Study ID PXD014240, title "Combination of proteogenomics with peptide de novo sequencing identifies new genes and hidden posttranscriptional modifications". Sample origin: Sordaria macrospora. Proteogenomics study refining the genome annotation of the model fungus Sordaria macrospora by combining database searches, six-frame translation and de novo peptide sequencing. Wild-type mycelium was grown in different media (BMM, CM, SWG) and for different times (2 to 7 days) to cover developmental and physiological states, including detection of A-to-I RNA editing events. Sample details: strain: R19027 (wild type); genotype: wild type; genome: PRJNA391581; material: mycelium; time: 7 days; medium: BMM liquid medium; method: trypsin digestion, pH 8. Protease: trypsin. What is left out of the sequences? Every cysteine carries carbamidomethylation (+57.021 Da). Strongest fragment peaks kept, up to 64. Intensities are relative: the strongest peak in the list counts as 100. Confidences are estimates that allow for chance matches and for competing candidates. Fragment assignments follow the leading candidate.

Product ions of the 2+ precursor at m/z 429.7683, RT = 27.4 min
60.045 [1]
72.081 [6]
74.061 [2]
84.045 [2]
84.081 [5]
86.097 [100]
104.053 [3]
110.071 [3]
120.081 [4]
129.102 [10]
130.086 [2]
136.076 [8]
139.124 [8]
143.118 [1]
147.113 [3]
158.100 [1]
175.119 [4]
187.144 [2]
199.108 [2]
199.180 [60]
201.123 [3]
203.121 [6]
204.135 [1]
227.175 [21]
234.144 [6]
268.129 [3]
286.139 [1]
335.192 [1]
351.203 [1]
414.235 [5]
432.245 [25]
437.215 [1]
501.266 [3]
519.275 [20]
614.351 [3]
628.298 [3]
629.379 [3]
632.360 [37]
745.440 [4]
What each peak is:
y1 +K 147.11
y2 +S 234.14
y3 +T 335.19
y4 +P 432.25
y5 +S 519.28
y6 +I 632.36
y7 +L 745.44
b2 +LL 227.18
y1-H2O 129.10
y1-NH3 130.09
y4-H2O 414.24
y5-H2O 501.27
y6-H2O 614.35
a2 199.18
internal-PT 199.11
internal-IS 201.12
internal-SPT-H2O 268.13
internal-SPT 286.14
immonium S 60.05
immonium T 74.06
immonium K-NH3 84.08
immonium L/I 86.10
Suggested sequence: LLISPTSK [0.99]
Calculated monoisotopic mass: 857.5222 Da
Precursor mass error: -0.2 ppm
Share of listed intensity explained: 85%
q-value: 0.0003
Protein match: AP-2 complex subunit alpha (SMACR_09495, A0A8S8ZK12)
Neutral mass: 857.522 Da